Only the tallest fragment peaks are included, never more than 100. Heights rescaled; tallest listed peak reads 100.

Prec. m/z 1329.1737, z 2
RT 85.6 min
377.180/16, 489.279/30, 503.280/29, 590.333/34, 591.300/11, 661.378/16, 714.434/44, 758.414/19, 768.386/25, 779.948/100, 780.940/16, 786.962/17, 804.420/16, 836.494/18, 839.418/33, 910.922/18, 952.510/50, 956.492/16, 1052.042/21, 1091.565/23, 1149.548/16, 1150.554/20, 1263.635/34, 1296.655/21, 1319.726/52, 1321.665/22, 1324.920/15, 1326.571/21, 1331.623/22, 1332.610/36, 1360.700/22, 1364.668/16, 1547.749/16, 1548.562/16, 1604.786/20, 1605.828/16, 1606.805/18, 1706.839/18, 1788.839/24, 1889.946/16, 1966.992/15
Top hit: no peptide assigned

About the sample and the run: Sample organism: Arabidopsis thaliana. Sample conditions: extract: IgG bead affinity purification, in-gel tryptic digest. Digestion of the proteins employed trypsin. Acquisition instrument: maXis.